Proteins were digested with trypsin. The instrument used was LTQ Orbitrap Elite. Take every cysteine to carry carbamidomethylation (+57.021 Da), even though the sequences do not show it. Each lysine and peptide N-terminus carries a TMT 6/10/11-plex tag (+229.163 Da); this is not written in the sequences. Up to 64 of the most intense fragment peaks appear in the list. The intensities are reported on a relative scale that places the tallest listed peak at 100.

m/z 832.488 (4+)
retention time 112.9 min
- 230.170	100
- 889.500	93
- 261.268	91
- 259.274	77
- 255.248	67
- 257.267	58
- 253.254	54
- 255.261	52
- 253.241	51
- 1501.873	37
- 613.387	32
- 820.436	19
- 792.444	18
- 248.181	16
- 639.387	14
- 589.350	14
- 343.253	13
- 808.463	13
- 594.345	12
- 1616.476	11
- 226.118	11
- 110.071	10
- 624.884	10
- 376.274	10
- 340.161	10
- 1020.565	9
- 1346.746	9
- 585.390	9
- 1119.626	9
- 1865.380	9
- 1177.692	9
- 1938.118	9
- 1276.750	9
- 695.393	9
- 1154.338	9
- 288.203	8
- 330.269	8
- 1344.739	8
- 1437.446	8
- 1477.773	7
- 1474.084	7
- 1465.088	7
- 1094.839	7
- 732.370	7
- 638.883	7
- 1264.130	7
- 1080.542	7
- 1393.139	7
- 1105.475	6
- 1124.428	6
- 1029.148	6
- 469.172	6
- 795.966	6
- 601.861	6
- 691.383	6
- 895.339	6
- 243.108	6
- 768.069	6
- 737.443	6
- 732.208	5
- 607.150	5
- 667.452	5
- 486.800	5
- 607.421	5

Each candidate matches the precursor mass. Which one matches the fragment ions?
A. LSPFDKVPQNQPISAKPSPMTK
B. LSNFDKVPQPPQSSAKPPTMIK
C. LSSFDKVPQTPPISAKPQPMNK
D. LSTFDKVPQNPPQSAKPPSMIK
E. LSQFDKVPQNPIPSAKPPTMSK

Candidate E, LSQFDKVPQNPIPSAKPPTMSK.

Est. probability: 0.99
Matched peaks: 376.274 [y1] | 594.345 [y3] | 695.393 [y4] | 792.444 [y5] | 889.500 [y6] | 343.253 [b1] | 820.436 [b5] | 1177.692 [b6] | 589.350 [b6^2] | 1276.750 [b7] | 638.883 [b7^2] | 1501.873 [b9] | 808.463 [b10^2] | 340.161 [int. PQN] | 613.387 [int. PSAK] | 230.170 [whole tag]